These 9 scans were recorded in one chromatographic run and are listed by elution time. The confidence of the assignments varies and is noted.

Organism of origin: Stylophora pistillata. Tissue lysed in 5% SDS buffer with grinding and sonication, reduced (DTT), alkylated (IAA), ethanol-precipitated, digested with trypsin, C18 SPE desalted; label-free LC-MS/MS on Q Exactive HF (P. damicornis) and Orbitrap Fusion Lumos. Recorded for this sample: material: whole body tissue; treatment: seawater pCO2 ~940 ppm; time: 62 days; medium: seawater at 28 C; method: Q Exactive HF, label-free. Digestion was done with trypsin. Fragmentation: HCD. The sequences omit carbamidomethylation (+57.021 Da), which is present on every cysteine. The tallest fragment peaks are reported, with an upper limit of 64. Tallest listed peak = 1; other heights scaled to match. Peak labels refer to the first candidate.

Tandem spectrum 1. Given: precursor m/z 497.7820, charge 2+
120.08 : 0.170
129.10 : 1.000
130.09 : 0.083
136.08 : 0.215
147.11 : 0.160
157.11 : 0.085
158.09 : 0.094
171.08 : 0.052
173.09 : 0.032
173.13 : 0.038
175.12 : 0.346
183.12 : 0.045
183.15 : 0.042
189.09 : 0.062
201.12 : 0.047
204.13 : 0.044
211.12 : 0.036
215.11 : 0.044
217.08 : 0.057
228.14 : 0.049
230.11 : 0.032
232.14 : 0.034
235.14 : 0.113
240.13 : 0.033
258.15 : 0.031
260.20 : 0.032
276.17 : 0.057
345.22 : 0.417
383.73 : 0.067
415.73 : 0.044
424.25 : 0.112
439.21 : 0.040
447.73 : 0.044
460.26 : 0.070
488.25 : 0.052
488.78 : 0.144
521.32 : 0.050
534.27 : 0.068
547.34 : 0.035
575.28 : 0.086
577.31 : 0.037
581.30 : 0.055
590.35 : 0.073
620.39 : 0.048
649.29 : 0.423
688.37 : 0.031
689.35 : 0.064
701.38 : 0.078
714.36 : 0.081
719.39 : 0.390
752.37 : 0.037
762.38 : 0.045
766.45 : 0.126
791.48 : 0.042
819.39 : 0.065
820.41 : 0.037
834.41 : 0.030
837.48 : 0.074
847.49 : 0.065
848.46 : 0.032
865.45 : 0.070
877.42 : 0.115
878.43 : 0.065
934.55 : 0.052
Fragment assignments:
147.11  y1
260.20  y2
590.35  y5
719.39  y6
847.49  y7
424.25  y7^2+
276.17  b2
848.46  b7
129.10  y1-H2O
130.09  y1-NH3
701.38  y6-H2O
415.73  y7-NH3^2+
488.25  b4-H2O
488.78  parent-H2O^2+
120.08  Imm-F
Proposed sequence: FKETQTLK
Probability: 0.98
Mods: none; Mass error: -0.0 ppm; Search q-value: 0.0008; Order taken from the database: T4-T6

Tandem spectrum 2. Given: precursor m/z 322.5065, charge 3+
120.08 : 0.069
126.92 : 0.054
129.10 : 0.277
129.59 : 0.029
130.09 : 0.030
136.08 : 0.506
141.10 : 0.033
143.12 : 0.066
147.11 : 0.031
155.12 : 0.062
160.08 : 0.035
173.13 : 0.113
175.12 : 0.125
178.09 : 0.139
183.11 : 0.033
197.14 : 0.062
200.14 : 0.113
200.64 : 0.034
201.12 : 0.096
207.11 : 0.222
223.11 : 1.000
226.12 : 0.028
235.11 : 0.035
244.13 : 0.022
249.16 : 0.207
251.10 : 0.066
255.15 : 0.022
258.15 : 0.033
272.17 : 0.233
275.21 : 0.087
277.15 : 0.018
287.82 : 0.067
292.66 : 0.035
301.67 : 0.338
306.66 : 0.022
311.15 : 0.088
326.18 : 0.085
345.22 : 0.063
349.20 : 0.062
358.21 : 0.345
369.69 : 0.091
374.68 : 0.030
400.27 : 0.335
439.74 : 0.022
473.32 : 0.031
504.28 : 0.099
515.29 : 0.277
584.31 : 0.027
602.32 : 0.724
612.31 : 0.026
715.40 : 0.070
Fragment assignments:
175.12  y1
272.17  y2
400.27  y3
200.64  y3^2+
515.29  y4
258.15  y4^2+
602.32  y5
301.67  y5^2+
715.40  y6
358.21  y6^2+
439.74  y7^2+
251.10  b2
255.15  y2-NH3
584.31  y5-H2O
292.66  y5-H2O^2+
349.20  y6-H2O^2+
223.11  a2
173.13  int. LS-CO
183.11  int. LS-H2O
201.12  int. LS
244.13  int. DK
249.16  int. YL-CO
277.15  int. YL
136.08  Imm-Y
Proposed sequence: SYLSDKPR
Probability: 0.99
Mods: none; Mass error: -0.1 ppm; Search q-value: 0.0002; Order taken from the database: none

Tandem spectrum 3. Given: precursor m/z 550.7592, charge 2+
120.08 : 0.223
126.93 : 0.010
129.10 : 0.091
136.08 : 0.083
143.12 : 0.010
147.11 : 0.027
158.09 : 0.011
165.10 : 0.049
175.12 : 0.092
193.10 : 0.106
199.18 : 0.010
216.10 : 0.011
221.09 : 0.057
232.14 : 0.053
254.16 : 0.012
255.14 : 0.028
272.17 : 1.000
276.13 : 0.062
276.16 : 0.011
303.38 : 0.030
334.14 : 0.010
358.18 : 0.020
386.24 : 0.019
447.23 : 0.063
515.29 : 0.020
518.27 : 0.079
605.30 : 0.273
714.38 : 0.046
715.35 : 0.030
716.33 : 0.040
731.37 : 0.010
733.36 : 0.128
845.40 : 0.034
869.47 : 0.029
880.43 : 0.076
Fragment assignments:
175.12  y1
276.16  y2
447.23  y4
518.27  y5
605.30  y6
733.36  y7
880.43  y8
221.09  b2
158.09  y1-NH3
715.35  y7-H2O
716.33  y7-NH3
358.18  y7-H2O^2+
193.10  a2
216.10  int. QS
276.13  int. FQ
120.08  Imm-F
136.08  Imm-Y
Proposed sequence: GYFQSAGNTR
Probability: 0.99
Mods: none; Mass error: -0.7 ppm; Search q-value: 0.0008; Order taken from the database: G1-Y2, G7-N8

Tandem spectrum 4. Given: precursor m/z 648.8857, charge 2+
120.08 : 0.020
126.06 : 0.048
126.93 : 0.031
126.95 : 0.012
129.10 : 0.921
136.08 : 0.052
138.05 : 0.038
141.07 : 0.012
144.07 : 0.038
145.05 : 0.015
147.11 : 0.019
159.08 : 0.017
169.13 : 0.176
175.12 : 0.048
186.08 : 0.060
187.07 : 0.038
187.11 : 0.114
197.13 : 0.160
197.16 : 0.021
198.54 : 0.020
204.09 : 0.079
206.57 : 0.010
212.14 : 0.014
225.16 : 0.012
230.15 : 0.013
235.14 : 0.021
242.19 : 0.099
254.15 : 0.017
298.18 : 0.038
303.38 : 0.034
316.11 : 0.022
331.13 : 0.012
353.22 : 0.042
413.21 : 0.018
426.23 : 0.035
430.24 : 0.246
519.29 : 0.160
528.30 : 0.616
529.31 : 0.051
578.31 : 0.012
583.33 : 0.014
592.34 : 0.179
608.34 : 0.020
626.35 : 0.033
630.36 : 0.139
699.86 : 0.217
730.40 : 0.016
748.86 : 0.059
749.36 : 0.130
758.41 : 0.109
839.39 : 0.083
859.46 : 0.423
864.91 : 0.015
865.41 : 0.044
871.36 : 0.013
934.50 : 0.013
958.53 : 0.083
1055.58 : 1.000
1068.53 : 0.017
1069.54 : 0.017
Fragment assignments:
175.12  y1
430.24  y4
529.31  y5
630.36  y6
758.41  y7
859.46  y8
958.53  y9
1055.58  y10
528.30  y10^2+
592.34  y11^2+
242.19  b2
413.21  y4-NH3
519.29  y10-H2O^2+
583.33  y11-H2O^2+
225.16  b2-NH3
141.07  int. GT-H2O
159.08  int. GT
169.13  int. PV-CO
197.13  int. PV
254.15  int. VPG
298.18  int. PVT
426.23  int. PVTQ
626.35  int. PVTQTV
Proposed sequence: IKPVTQTVPGTR
Probability: 0.99
Mods: none; Mass error: +0.5 ppm; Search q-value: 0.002; Order taken from the database: P9-T11

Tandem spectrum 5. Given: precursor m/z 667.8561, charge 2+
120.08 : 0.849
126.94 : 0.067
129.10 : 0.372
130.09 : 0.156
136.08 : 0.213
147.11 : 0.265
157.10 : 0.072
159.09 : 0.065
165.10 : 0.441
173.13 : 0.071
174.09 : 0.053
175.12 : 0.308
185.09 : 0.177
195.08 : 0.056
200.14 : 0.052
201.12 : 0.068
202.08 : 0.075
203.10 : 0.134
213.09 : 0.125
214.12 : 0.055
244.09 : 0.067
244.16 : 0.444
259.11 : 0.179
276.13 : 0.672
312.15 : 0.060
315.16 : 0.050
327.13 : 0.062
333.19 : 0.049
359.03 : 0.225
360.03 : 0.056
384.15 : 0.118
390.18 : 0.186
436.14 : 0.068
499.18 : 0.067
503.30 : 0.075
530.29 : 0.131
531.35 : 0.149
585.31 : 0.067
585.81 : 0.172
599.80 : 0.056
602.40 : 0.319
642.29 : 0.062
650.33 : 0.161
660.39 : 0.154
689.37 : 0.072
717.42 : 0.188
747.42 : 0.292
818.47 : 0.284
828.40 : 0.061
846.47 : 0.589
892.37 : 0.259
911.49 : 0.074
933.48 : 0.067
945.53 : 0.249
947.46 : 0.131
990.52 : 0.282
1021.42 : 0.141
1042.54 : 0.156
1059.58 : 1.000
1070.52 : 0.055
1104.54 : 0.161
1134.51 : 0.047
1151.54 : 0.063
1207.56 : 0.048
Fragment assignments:
175.12  y1
602.40  y5
717.42  y6
846.47  y7
945.53  y8
1059.58  y9
530.29  y9^2+
276.13  b2
390.18  b3
1042.54  y9-NH3
585.31  y10-H2O^2+
585.81  y10-NH3^2+
259.11  b2-NH3
173.13  int. SI-CO
201.12  int. SI
214.12  int. NV
120.08  Imm-F
Proposed sequence: FQNVEDSIVKR
Probability: 0.99
Mods: none; Mass error: -1.0 ppm; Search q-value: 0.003; Order taken from the database: F1-Q2, S7-K10
Probable second peptide in the scan: NSLESYAYNM[Oxidation]K, 2+, precursor 668.30. Ions: y1 147.11, b2 202.08, b3 315.16, y5 642.29, y8 1021.42, y9 1134.51

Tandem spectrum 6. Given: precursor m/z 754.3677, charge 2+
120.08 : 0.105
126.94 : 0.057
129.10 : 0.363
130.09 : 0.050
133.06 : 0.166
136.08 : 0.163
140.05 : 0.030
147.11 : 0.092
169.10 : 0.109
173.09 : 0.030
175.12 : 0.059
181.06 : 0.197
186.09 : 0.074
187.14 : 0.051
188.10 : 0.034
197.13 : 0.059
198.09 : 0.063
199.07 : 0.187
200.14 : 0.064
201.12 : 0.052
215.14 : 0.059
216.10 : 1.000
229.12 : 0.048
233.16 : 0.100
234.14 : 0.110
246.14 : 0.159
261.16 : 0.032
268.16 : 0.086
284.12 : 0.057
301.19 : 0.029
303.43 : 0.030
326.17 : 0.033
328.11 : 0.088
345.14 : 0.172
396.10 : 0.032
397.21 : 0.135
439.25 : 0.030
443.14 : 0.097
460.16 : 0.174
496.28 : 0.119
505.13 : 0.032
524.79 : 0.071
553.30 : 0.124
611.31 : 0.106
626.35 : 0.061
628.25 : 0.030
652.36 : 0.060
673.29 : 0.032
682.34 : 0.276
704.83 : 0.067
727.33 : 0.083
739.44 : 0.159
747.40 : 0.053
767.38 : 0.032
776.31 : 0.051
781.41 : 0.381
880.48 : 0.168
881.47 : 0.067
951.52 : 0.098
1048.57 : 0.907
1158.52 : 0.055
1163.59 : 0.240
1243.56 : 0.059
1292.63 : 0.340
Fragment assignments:
147.11  y1
234.14  y2
397.21  y3
496.28  y4
611.31  y5
682.34  y6
781.41  y7
880.48  y8
951.52  y9
1048.57  y10
524.79  y10^2+
1163.59  y11
1292.63  y12
216.10  b2
345.14  b3
460.16  b4
628.25  b6
727.33  b7
129.10  y1-H2O
130.09  y1-NH3
198.09  b2-H2O
199.07  b2-NH3
328.11  b3-NH3
443.14  b4-NH3
188.10  a2
169.10  int. PA
268.16  int. PAV
284.12  int. DPA
553.30  int. PAVVAD
136.08  Imm-Y
Proposed sequence: SQEDPAVVADVYSK
Probability: 0.99
Mods: none; Mass error: +0.4 ppm; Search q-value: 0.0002; Order taken from the database: S1-Q2

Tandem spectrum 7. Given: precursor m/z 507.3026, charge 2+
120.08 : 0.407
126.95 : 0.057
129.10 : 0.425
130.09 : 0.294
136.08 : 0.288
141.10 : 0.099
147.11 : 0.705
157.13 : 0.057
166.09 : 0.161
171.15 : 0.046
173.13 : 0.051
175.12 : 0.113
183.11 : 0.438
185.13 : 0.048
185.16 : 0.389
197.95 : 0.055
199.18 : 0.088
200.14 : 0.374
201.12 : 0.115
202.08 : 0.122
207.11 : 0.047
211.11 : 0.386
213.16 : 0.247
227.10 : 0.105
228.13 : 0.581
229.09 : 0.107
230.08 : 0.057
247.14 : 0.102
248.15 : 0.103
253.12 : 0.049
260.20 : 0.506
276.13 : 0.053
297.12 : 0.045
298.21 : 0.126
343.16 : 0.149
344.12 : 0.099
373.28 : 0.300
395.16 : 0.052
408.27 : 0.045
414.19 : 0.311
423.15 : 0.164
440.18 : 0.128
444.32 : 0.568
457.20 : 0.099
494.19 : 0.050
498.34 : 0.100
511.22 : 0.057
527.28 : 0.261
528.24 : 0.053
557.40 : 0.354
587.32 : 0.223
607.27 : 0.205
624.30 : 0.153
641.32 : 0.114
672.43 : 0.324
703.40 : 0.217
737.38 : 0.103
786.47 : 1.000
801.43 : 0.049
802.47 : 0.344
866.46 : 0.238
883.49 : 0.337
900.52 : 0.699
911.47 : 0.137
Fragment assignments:
147.11  y1
260.20  y2
373.28  y3
444.32  y4
557.40  y5
672.43  y6
786.47  y7
900.52  y8
228.13  b2
457.20  b4
641.32  b6
129.10  y1-H2O
130.09  y1-NH3
883.49  y8-NH3
211.11  b2-NH3
440.18  b4-NH3
624.30  b6-NH3
737.38  b7-NH3
200.14  a2
157.13  int. IA-CO
185.13  int. IA
202.08  int. ND-CO
229.09  int. NN
230.08  int. ND
298.21  int. IAL
343.16  int. NDI
344.12  int. NND
414.19  int. NDIA
Proposed sequence: INNDIALIK
Probability: 0.65
Not ruled out: LNNDIALIK 0.25; INNDIALLK 0.10

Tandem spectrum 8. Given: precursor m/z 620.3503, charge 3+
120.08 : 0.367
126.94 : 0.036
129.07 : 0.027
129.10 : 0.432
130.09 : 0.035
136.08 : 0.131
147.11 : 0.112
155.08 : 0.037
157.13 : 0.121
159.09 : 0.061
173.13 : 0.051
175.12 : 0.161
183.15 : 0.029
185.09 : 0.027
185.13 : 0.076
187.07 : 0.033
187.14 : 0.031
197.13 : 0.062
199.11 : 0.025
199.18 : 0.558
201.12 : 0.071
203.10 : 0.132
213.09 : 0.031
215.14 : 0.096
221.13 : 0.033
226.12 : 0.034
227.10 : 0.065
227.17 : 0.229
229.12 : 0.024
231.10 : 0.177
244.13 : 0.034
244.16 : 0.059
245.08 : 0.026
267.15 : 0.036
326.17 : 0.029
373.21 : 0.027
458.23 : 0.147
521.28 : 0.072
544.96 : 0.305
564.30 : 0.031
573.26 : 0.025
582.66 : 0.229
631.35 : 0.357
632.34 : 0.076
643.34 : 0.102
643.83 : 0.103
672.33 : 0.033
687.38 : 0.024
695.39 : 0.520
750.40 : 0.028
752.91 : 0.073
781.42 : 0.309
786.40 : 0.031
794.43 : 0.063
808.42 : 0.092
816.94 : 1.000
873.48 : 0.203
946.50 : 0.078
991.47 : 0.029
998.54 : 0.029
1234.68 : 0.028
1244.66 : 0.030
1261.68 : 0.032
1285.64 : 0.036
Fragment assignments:
175.12  y1
1261.68  y10
631.35  y10^2+
695.39  y11^2+
752.91  y12^2+
781.42  y13^2+
521.28  y13^3+
816.94  y14^2+
544.96  y14^3+
873.48  y15^2+
582.66  y15^3+
227.17  b2
786.40  y6-NH3
1244.66  y10-NH3
808.42  y14-NH3^2+
199.18  a2
129.07  int. AG
157.13  int. LA-CO
185.09  int. TT-H2O
185.13  int. LA
187.14  int. IT-CO
197.13  int. IT-H2O
203.10  int. TT
213.09  int. TE-H2O
215.14  int. IT
231.10  int. TE
244.13  int. DK
120.08  Imm-F
Proposed sequence: ILAGDKPFITTEELRR
Probability: 0.90
Mods: none; Mass error: -1.2 ppm; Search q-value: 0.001; Order taken from the database: P7-R15

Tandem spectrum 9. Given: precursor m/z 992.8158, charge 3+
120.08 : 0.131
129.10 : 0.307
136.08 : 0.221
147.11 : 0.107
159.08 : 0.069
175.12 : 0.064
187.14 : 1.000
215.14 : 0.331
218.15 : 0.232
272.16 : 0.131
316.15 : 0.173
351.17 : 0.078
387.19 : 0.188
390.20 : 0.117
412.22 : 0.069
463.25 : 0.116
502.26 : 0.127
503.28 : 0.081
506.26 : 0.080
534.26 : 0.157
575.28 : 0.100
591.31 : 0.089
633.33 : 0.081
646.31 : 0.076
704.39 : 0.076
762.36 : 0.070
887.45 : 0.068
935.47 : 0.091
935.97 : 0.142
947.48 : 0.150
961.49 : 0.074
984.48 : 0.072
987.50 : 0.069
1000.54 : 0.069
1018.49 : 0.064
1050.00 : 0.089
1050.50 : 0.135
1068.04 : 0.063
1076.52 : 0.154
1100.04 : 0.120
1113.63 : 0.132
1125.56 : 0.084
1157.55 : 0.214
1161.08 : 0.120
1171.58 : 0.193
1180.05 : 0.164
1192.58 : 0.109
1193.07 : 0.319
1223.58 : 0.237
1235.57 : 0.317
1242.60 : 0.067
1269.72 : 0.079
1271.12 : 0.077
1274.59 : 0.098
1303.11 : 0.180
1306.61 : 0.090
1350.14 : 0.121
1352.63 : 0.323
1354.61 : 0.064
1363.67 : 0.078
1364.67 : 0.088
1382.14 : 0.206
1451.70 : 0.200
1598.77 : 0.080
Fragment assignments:
147.11  y1
218.15  y2
390.20  y4
503.28  y5
1235.57  y11
1363.67  y12
935.47  y16^2+
1050.00  y18^2+
215.14  b2
272.16  b3
129.10  y1-H2O
316.15  y3-NH3
1171.58  y11-CH4SO
412.22  b5-H2O
575.28  b6-H2O
1018.49  b19-H2O^2+
187.14  a2
120.08  Imm-F
136.08  Imm-Y
935.97  y16^2+ 13C
1050.50  y18^2+ 13C
1364.67  y12 13C
Proposed sequence: TLGTGYADVDNPVFYKPNTCM[Oxidation]LLGDAK
Probability: 0.90
Mods: oxidation on M21; Mass error: +7.1 ppm; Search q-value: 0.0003; Order taken from the database: T1-L2, T4-V9, D10-N11, P12-Y15, P17-L22, G24-D25